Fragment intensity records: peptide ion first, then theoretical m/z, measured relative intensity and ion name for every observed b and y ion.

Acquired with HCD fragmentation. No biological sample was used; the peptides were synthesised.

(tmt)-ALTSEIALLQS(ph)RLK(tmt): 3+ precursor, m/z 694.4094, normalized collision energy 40
301.207 43 b1+
323.234 22 y3++
376.276 100 y1+
414.291 26 b2+
489.360 32 y2+
515.339 17 b3+
602.371 14 b4+
731.414 53 b5+
844.498 22 b6+
915.535 52 b7+
1028.619 14 b8+
1141.703 5 b9+

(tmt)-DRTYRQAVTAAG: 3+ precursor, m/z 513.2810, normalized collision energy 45
147.076 100 y2+
251.153 17 b2++
301.677 5 b3++
345.197 62 b1+
461.259 69 b5++
501.298 10 b2+
525.288 40 b6++
560.807 64 b7++
610.341 29 b8++
660.865 55 b9++
765.409 10 b4+

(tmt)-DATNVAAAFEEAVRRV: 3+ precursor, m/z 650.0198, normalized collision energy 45
274.187 4 y2+
300.701 4 y5++
345.197 12 b1+
365.222 3 y6++
416.234 11 b2+
517.282 19 b3+
574.315 3 y10++
600.394 3 y5+
609.833 5 y11++
631.325 100 b4+
730.393 27 b5+
801.430 15 b6+
802.431 11 y15++
858.479 3 y7+
872.468 11 b7+
943.505 5 b8+
1005.548 3 y8+
1076.585 3 y9+
1147.622 3 y10+
1218.659 3 y11+

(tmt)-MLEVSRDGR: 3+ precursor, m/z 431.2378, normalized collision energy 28
175.119 10 y1+
232.140 60 y2+
295.654 2 y5++
345.188 61 y6++
347.167 9 y3+
361.211 7 b1+
466.251 4 y8++
473.273 9 b6++
474.295 18 b2+
530.787 100 b7++
559.297 6 b8++
603.337 48 b3+
702.406 6 b4+

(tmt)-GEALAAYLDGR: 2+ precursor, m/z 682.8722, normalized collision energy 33
175.119 6 y1+
232.140 100 y2+
287.192 3 b1+
347.167 3 y3+
416.234 10 b2+
460.251 1 y4+
487.271 9 b3+
600.355 11 b4+
623.315 2 y5+
671.393 15 b5+
694.352 3 y6+
742.430 19 b6+
765.389 4 y7+
878.473 2 y8+
905.493 9 b7+
949.510 4 y9+
1018.577 3 b8+
1078.553 1 y10+
1133.604 23 b9+
1190.625 2 b10+

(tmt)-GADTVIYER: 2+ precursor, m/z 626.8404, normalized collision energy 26
175.119 76 y1+
287.192 5 b1+
358.229 5 b2+
467.225 7 y3+
473.256 100 b3+
574.303 7 b4+
580.309 7 y4+
673.372 32 b5+
780.425 94 y6+
786.456 62 b6+
895.452 6 y7+
949.519 29 b7+
966.489 5 y8+
1078.562 59 b8+

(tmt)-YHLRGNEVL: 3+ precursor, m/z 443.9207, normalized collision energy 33
132.102 12 y1+
231.170 1 y2+
265.650 1 b2++
393.234 1 b1+
400.242 2 b4++
485.775 19 b6++
530.292 2 b2+
550.296 100 b7++
599.830 7 b8++

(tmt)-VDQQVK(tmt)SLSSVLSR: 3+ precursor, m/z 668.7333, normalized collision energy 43
175.119 75 y1+
262.151 16 y2+
329.239 36 b1+
375.235 11 y3+
444.266 100 b2+
474.303 6 y4+
561.336 10 y5+
572.324 22 b3+
578.858 22 b6++
603.374 11 y9++
622.374 21 b7++
648.367 17 y6+
652.909 6 y10++
678.916 11 b8++
700.383 32 b4+
716.938 5 y11++
722.432 19 b9++
761.452 10 y7+
765.948 26 b10++
780.967 22 y12++
799.451 16 b5+
815.482 8 b11++
838.481 12 y13++
848.484 22 y8+
872.024 2 b12++
915.540 10 b13++
1205.741 4 y9+
1304.810 2 y10+

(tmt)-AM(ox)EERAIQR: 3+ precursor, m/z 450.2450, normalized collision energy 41
175.119 100 y1+
301.207 40 b1+
303.178 40 y2+
322.204 38 y5++
386.725 86 y6++
416.262 32 y3+
431.718 9 b5++
448.243 9 b2+
451.246 21 y7++
487.299 73 y4+
577.285 6 b3+

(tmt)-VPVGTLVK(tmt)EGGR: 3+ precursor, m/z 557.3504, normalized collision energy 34
175.119 7 y1+
289.162 12 y3+
329.239 39 b1+
388.235 1 y5++
418.204 2 y4+
437.769 2 y6++
494.311 2 y7++
525.360 2 b3+
544.835 1 y8++
573.346 7 y9++
582.381 4 b4+
622.880 4 y10++
626.923 4 b8++
671.406 100 y11++
683.429 8 b5+
691.445 7 b9++
719.955 1 b10++
748.466 5 b11++
775.462 3 y5+
796.513 3 b6+
874.531 3 y6+
987.615 2 y7+
1088.662 1 y8+
1145.684 7 y9+
1244.752 2 y10+
1341.805 3 y11+

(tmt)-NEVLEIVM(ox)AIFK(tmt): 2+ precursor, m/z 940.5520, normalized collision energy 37
344.213 20 b1+
376.276 44 y1+
473.256 70 b2+
523.344 55 y2+
572.324 63 b3+
636.428 24 y3+
685.408 43 b4+
707.465 26 y4+
814.451 100 b5+
854.501 6 y5+
927.535 63 b6+
953.569 5 y6+
1026.603 39 b7+
1066.653 4 y7+
1173.639 5 b8+
1195.696 3 y8+
1308.780 4 y9+
1357.760 3 b10+
1407.848 1 y10+

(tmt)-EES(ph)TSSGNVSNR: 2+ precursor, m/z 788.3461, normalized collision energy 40
175.119 100 y1+
289.162 18 y2+
359.213 85 b1+
376.194 22 y3+
475.262 11 y4+
488.255 69 b2+
646.327 15 y6+
733.359 28 y7+
820.391 24 y8+
921.438 38 y9+

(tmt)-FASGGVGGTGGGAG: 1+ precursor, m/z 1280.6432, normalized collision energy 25
377.239 35 b1+
448.276 45 b2+
476.210 9 y7+
533.231 13 y8+
535.308 38 b3+
592.329 27 b4+
649.351 28 b5+
689.321 11 y10+
746.343 16 y11+
748.419 100 b6+
805.441 32 b7+
833.375 14 y12+
862.462 21 b8+
904.412 13 y13+
963.510 24 b9+
1020.531 13 b10+
1077.553 11 b11+
1205.611 5 b13+

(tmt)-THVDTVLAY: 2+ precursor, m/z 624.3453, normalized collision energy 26
182.081 7 y1+
253.118 10 y2+
341.690 6 b4++
366.202 3 y3+
392.214 55 b5++
441.748 100 b6++
468.277 3 b2+
498.290 73 b7++
533.808 26 b8++
567.345 4 b3+
682.372 6 b4+
783.420 11 b5+
882.488 33 b6+
995.572 15 b7+
1066.609 5 b8+